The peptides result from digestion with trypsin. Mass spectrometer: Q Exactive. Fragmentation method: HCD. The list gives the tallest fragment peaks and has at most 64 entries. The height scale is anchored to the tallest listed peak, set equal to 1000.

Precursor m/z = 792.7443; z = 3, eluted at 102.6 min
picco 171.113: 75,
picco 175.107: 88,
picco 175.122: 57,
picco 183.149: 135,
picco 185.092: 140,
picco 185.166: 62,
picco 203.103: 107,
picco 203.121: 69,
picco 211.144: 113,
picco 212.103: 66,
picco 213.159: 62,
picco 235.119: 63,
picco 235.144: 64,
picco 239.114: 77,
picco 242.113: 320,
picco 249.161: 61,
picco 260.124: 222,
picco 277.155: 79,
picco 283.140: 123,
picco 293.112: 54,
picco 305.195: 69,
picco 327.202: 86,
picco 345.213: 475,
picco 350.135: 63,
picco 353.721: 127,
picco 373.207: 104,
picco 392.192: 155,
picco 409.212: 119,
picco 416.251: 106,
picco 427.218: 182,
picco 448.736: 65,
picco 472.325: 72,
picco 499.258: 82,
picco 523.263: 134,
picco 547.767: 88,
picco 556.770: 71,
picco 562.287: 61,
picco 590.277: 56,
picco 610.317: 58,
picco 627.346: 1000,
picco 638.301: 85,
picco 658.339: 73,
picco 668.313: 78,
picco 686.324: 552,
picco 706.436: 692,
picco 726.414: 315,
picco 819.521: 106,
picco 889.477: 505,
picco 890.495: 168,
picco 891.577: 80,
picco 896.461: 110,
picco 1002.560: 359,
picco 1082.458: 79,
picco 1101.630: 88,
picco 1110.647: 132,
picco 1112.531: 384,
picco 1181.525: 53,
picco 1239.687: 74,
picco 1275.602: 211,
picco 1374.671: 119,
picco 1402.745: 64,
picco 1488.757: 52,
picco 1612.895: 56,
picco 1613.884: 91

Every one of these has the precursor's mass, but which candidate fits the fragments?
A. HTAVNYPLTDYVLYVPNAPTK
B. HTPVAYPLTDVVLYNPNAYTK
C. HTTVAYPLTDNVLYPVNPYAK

A fits best.

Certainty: near certain, 99%
Labelled peaks: 345.213 -> y3+, 416.251 -> y4+, 627.346 -> y6+, 726.414 -> y7+, 889.477 -> y8+, 1002.560 -> y9+, 1101.630 -> y10+, 239.114 -> b2+, 523.263 -> b5+, 686.324 -> b6+, 392.192 -> b7++, 896.461 -> b8+, 448.736 -> b8++, 499.258 -> b9++, 1112.531 -> b10+, 556.770 -> b10++, 1275.602 -> b11+, 638.301 -> b11++, 1374.671 -> b12+, 327.202 -> y3-H2O+, 610.317 -> y6-NH3+, 668.313 -> b6-H2O+, 547.767 -> b10-H2O++, 171.113 -> internal-AV, 183.149 -> internal-PL-CO, 185.166 -> internal-VL-CO, 211.144 -> internal-PL, 212.103 -> internal-PN, 213.159 -> internal-VL, 249.161 -> internal-LY-CO, 277.155 -> internal-LY, 283.140 -> internal-PNA, 427.218 -> internal-PLTD, 590.277 -> internal-PLTDY